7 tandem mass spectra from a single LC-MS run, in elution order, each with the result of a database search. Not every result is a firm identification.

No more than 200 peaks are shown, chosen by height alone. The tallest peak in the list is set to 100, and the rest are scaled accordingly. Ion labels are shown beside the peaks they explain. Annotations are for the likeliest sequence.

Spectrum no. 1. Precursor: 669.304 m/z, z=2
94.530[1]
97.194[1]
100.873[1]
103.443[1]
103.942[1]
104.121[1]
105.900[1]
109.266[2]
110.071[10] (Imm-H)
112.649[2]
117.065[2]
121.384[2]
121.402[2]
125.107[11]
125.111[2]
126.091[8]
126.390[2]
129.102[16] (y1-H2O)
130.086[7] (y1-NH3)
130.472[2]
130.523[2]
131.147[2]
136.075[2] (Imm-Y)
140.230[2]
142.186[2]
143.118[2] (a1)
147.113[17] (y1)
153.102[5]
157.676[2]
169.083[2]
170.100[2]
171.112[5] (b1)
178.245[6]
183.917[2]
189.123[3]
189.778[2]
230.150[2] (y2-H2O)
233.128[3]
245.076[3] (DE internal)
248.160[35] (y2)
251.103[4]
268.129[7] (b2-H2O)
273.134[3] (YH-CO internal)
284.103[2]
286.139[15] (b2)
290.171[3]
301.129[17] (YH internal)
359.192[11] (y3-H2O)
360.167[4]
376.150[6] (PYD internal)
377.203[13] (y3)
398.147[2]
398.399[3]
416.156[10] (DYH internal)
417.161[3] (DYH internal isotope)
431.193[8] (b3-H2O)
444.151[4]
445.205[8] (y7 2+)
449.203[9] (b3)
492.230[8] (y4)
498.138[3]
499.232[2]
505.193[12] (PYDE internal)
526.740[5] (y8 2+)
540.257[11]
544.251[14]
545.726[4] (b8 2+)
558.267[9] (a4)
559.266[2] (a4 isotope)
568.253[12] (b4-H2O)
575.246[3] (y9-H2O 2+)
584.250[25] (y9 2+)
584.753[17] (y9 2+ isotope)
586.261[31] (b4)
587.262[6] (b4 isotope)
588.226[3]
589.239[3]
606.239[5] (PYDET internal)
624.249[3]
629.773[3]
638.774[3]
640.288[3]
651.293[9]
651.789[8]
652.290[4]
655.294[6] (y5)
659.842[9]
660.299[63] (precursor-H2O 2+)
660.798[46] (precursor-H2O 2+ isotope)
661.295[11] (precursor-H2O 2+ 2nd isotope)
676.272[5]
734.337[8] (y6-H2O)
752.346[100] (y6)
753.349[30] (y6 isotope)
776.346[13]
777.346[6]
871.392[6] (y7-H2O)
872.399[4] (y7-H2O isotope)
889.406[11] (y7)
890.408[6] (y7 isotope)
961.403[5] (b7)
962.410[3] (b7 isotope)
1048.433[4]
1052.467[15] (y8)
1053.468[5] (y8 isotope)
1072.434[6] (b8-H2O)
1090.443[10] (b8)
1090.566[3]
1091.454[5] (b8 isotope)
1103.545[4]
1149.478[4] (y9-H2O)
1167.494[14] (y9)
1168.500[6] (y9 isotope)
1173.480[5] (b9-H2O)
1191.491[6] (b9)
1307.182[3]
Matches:
1. (ac)-KDYHPYDETK - probable
Calculated mass: 1336.5935 Da; Order not fixed by the main ion series: none

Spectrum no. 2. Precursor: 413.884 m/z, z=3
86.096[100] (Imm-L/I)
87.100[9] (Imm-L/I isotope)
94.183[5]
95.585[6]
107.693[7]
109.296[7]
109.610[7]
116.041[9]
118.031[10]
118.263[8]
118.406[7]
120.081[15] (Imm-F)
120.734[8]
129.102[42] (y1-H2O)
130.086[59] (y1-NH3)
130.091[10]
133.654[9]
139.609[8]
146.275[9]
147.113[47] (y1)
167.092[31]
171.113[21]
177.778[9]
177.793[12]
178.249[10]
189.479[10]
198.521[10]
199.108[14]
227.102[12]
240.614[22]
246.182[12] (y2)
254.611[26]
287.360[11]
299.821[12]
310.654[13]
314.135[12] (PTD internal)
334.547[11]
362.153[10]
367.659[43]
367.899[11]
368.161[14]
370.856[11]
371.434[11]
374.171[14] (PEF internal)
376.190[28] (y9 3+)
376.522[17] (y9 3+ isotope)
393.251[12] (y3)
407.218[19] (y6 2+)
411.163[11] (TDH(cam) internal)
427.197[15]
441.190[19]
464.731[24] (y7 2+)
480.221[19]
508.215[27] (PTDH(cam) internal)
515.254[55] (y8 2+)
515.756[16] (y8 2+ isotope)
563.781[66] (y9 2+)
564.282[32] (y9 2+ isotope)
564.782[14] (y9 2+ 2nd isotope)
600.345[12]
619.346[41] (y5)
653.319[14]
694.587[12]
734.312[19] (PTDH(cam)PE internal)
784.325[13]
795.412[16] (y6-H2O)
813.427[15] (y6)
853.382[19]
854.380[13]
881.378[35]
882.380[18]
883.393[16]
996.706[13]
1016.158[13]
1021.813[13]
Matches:
1. IPTDH(cam)PEFVK - favoured

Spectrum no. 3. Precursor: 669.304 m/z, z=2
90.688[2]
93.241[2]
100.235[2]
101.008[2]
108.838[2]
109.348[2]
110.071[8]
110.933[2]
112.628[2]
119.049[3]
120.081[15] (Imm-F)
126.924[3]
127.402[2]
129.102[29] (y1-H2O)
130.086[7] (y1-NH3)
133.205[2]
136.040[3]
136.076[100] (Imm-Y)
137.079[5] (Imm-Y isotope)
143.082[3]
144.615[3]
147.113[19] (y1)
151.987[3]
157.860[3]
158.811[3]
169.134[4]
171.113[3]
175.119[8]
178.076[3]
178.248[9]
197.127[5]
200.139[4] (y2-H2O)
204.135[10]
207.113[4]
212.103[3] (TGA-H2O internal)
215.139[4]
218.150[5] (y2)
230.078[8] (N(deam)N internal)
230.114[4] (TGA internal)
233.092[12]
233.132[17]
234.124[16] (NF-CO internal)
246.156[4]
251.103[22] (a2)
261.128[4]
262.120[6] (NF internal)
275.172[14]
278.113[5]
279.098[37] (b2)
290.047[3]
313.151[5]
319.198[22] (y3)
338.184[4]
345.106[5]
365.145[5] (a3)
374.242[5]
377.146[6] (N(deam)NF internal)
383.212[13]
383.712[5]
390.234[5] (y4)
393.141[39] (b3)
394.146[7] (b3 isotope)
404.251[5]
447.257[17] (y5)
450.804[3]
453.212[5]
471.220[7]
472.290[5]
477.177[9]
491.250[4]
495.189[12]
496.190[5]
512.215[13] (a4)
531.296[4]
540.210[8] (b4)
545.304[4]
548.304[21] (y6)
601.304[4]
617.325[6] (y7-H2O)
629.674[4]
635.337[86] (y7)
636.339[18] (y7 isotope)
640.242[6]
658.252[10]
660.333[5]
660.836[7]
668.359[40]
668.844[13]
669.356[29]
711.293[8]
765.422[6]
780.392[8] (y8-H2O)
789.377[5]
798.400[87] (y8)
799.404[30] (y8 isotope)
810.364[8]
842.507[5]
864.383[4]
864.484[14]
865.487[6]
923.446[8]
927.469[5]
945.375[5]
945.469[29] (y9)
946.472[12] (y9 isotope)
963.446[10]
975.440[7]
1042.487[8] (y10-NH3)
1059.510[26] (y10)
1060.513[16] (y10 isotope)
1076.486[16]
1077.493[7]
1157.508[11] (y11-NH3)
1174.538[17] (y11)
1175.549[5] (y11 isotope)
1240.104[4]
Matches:
1. YN(deam)NFYSTGATAK - secure
Calculated mass: 1336.5935 Da; Order not fixed by the main ion series: none

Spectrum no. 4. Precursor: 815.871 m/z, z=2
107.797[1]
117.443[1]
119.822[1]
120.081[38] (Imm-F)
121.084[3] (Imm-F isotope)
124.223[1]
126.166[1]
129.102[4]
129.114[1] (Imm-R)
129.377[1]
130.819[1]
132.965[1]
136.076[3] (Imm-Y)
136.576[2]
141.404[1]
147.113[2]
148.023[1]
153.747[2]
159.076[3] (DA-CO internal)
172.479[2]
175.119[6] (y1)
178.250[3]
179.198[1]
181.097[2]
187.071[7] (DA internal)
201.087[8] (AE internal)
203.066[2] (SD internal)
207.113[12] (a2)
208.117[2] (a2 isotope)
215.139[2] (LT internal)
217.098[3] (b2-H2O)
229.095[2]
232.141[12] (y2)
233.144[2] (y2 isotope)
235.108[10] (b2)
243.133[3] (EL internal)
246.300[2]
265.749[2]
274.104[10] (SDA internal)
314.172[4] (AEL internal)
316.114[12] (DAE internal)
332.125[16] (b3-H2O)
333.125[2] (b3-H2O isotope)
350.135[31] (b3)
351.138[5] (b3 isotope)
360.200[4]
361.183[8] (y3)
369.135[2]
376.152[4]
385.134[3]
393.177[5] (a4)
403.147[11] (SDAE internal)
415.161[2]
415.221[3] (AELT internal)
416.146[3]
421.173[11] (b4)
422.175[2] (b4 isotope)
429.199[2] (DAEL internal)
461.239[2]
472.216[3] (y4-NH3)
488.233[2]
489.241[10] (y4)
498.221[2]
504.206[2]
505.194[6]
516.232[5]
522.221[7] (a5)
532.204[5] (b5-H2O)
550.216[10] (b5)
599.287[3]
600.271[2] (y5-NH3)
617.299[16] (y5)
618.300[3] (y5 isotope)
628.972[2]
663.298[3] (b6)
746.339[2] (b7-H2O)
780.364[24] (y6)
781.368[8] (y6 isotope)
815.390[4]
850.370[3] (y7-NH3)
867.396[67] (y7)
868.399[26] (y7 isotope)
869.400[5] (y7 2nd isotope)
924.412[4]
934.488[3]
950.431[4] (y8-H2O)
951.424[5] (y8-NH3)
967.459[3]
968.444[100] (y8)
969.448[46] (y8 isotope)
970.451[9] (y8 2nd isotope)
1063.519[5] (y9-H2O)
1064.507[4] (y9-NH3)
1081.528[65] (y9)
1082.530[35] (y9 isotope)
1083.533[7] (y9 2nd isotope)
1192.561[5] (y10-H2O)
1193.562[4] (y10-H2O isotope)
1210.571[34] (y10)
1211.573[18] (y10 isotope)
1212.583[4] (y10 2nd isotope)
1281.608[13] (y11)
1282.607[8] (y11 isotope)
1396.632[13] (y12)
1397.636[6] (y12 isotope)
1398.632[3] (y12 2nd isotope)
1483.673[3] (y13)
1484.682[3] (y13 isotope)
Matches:
1. FSDAELTSYQQQ(deam)GR - favoured
2. FSDAELTSYQQ(deam)QGR - outside chance
Too few site-determining ions to place the modification firmly.

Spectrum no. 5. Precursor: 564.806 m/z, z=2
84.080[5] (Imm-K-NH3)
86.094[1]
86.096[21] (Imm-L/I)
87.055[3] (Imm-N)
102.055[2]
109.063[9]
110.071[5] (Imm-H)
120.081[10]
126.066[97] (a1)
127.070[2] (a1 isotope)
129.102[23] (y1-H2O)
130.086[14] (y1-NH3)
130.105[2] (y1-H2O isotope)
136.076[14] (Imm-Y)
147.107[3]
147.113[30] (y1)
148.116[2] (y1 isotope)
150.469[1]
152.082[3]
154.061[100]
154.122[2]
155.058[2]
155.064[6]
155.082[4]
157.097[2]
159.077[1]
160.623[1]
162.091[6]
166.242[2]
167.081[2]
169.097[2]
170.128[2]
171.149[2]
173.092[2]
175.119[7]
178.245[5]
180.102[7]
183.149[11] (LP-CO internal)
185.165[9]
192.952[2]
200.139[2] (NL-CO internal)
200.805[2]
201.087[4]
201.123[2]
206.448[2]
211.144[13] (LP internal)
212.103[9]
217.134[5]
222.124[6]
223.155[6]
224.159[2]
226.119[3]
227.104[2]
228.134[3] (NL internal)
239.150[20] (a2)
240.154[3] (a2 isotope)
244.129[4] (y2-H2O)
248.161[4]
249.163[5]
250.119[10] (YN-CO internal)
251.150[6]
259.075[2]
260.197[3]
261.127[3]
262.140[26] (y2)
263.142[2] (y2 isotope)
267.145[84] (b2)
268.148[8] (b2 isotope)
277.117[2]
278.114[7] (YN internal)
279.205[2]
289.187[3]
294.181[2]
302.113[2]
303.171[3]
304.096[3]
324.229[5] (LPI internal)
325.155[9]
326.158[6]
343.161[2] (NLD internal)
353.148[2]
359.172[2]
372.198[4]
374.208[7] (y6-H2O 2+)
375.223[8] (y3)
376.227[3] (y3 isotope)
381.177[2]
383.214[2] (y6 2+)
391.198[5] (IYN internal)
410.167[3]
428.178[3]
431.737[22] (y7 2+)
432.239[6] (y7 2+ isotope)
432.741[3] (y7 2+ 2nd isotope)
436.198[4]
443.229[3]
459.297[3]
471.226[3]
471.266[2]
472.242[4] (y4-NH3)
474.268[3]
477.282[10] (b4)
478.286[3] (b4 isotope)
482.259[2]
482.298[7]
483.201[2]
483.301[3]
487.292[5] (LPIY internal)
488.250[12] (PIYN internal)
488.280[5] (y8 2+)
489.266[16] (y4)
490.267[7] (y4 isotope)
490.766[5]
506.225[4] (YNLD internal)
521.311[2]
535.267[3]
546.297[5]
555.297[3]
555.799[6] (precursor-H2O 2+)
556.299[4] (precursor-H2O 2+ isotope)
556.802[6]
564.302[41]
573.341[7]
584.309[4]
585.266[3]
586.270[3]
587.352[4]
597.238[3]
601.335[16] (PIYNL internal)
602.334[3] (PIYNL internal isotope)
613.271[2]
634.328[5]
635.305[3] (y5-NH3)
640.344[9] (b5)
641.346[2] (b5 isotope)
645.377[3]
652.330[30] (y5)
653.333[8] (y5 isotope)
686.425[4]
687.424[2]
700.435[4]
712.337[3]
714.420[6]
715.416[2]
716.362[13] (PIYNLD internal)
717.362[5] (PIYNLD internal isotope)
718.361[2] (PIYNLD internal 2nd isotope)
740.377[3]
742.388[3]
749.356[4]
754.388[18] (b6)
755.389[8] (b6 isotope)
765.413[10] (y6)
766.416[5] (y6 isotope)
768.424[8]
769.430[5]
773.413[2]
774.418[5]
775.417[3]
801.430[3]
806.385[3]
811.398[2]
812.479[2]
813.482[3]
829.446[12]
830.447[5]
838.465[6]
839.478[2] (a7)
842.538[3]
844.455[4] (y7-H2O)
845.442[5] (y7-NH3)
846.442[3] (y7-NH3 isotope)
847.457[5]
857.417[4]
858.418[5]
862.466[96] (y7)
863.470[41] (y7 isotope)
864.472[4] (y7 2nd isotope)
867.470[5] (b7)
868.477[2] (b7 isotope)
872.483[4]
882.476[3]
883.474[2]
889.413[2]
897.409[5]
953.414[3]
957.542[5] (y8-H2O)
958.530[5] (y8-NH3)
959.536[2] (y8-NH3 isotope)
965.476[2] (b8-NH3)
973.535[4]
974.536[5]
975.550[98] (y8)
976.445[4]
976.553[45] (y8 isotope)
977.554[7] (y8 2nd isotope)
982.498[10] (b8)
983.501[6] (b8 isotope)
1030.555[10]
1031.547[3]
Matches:
1. H(ox)LPIYNLDK - probable
Calculated mass: 1127.5975 Da; Order not fixed by the main ion series: none

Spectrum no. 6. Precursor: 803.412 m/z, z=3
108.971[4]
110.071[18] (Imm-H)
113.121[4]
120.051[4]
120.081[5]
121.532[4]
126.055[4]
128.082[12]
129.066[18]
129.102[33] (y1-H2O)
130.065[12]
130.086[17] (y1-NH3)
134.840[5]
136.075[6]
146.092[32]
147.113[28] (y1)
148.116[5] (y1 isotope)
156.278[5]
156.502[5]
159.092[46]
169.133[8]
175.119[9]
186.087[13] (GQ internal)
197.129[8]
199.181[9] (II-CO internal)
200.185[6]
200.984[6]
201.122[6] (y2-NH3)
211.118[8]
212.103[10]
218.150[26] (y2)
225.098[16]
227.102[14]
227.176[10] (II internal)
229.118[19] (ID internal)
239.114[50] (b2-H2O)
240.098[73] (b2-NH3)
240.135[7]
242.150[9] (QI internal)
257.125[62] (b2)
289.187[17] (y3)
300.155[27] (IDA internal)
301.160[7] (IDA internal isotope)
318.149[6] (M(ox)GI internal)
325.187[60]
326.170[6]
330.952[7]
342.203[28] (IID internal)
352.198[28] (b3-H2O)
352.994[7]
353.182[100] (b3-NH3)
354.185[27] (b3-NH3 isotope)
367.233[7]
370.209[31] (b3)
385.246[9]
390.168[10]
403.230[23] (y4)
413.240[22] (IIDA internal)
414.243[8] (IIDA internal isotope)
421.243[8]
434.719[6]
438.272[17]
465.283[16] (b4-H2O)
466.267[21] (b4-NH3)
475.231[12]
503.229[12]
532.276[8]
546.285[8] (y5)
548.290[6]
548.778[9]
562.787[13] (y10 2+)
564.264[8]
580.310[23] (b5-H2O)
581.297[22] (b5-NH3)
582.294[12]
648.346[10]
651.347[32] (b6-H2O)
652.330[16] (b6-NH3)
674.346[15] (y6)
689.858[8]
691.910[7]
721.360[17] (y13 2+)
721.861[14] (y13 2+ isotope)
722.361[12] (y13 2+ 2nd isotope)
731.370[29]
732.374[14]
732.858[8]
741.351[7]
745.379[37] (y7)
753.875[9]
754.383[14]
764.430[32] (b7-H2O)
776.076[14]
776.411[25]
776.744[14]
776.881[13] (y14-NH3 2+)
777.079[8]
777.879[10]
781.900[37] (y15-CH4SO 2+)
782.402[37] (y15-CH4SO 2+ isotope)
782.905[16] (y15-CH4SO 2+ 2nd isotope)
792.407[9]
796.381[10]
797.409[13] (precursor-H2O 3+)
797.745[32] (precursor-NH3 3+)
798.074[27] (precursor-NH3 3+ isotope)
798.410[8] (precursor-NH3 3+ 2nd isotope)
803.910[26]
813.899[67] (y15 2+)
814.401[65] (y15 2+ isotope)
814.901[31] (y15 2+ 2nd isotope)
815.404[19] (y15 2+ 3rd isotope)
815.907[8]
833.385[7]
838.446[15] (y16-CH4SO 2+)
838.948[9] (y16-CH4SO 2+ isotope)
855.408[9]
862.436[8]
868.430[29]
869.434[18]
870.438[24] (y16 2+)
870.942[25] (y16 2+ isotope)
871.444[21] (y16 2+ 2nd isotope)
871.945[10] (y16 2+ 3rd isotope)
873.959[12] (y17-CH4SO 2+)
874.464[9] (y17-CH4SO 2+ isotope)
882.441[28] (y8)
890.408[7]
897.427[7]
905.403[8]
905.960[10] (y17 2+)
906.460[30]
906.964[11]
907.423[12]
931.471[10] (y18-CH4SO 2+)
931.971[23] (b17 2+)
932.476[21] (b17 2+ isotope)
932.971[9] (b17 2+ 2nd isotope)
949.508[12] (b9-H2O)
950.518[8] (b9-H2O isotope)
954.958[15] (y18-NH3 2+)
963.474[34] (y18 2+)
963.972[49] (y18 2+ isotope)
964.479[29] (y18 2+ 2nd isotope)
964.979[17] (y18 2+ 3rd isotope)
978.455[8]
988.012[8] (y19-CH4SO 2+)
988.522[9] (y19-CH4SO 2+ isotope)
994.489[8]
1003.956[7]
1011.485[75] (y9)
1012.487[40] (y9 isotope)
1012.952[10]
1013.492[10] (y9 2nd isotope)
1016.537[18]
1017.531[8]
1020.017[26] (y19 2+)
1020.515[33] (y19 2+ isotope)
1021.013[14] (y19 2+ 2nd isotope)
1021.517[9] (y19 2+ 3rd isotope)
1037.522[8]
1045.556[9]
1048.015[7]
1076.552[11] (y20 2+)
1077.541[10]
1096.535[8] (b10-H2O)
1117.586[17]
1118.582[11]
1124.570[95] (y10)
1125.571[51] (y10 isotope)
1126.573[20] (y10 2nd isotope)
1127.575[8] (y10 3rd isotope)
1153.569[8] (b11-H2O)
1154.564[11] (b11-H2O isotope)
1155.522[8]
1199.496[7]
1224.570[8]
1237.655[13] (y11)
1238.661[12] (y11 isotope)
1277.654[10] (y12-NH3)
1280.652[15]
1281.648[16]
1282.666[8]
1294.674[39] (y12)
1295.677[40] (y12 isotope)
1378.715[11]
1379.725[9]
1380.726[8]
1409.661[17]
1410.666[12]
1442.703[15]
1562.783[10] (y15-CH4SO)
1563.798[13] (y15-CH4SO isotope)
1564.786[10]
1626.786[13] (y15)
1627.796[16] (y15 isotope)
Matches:
1. QQIIDAIGQM(ox)GIIEHAQE(me)NAAK - probable
Calculated mass: 2407.2166 Da; Order not fixed by the main ion series: G8-Q9

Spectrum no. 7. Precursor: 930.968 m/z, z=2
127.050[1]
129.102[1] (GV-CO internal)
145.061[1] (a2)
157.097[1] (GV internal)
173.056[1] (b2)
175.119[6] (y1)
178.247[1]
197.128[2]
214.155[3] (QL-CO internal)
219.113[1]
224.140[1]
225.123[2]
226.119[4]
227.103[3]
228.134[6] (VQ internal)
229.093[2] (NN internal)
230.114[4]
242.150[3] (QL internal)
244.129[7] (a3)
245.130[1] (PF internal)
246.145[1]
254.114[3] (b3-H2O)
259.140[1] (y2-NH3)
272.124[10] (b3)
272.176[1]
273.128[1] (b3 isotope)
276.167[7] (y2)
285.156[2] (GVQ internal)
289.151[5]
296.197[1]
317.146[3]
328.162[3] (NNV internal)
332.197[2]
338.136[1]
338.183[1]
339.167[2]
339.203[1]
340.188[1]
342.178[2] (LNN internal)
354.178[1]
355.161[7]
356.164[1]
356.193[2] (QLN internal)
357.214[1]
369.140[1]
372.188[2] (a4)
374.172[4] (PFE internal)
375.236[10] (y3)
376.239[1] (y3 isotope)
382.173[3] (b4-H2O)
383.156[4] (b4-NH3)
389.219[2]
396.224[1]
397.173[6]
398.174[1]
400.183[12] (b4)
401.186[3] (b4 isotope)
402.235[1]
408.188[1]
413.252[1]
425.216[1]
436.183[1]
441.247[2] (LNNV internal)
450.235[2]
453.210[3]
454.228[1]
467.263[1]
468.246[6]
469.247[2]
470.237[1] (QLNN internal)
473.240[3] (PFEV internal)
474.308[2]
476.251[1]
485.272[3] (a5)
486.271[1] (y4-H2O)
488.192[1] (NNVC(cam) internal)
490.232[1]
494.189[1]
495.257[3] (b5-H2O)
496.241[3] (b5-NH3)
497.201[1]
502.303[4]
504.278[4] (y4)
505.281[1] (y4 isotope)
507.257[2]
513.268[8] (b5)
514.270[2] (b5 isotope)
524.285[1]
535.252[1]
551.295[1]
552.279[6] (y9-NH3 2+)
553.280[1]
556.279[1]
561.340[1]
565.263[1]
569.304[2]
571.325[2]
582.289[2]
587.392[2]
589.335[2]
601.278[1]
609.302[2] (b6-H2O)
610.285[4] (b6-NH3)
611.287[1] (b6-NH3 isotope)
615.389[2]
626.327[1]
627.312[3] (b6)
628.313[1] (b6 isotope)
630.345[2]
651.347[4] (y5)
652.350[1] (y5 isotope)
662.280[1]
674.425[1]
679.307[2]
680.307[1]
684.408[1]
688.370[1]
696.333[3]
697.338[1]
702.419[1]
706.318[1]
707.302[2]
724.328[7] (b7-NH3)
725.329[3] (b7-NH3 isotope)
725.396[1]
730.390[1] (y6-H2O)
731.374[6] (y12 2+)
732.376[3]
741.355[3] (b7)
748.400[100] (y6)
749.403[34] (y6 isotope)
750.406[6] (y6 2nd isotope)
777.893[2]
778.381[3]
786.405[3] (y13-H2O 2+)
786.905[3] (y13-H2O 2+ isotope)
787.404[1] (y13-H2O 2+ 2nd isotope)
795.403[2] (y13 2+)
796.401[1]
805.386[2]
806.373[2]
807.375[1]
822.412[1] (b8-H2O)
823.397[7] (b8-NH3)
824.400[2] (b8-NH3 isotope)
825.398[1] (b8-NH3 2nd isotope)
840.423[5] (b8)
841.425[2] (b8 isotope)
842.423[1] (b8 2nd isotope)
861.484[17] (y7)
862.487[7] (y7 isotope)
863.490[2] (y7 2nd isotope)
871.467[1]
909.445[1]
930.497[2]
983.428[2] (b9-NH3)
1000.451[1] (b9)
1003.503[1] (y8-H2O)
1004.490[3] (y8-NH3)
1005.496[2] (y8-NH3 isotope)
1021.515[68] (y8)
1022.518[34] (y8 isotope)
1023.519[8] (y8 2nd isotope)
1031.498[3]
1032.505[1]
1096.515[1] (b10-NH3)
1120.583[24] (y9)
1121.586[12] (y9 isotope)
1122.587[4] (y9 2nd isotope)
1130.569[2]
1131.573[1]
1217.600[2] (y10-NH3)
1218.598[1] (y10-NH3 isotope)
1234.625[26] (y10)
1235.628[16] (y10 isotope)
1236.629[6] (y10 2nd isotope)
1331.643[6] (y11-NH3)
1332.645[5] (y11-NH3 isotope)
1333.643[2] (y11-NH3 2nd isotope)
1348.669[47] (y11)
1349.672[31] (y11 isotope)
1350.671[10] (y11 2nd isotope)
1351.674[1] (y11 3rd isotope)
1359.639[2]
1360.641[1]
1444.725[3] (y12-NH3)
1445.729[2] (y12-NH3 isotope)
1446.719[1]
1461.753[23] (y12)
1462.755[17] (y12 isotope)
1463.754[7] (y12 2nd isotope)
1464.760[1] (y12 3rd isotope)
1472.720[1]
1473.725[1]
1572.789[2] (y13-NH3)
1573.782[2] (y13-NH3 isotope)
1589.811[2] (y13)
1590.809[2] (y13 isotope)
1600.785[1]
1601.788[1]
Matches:
1. N(deam)GVQLNNVC(cam)IPFEVTR - probable
Calculated mass: 1859.9200 Da; Order not fixed by the main ion series: N1-G2

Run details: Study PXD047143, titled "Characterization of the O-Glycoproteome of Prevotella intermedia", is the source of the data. Biological source: Prevotella intermedia ATCC 25611 = DSM 20706. Recorded for this sample: strain: ATCC 25611. Protein digestion was performed with trypsin. Acquired on Orbitrap Fusion Lumos.